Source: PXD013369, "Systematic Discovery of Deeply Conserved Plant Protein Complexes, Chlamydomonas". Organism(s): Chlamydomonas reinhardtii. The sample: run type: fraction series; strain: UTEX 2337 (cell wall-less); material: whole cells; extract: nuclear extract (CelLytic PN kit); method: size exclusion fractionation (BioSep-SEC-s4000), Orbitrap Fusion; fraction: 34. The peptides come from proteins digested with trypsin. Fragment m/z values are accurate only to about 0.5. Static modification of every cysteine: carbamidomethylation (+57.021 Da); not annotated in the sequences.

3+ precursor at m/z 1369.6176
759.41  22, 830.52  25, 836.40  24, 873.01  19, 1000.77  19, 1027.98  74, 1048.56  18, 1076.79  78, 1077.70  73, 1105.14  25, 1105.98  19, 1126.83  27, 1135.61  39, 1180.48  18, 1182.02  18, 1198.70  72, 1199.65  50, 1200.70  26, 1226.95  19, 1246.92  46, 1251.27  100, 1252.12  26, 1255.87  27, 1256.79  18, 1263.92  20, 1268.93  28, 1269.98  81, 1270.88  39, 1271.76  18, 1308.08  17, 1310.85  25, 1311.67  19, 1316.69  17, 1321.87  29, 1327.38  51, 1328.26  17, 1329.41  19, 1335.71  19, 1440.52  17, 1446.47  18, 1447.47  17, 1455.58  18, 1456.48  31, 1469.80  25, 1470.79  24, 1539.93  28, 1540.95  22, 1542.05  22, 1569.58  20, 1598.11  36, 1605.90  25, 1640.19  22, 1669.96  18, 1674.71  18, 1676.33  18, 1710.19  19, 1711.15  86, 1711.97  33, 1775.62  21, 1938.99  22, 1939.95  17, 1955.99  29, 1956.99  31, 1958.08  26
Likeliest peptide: EGDEEKPEGEEVKAAEEVPAGEEGAAAEAPAAEAPKEEEK
Confidence: 90%
Explained intensity: 28%; Bonds covered: 7 of 39; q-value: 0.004; Source protein: Hyaluronan/mRNA-binding protein domain-containing protein (CHLRE_09g393358v5, A8J087); Protein positions: 156-195; Protein's organism: Chlamydomonas reinhardtii; Stretches of unproven order: E1-G2, D3-V18, A20-A26, A27-A29, P30-E33, P35-K40
Peaks accounted for: y6 759.41; y7 830.52; y21^2 1027.98; y22^2 1076.79; y11 1198.70; y11 iso1 1199.65; y38^3 1308.08; b29-H2O^2 1446.47; b29^2 1455.58; y14 1469.80; y14 iso1 1470.79; b34^2 1674.71; b18-NH3 1938.99; b18-NH3 iso1 1939.95; b18 1955.99; b18 iso1 1956.99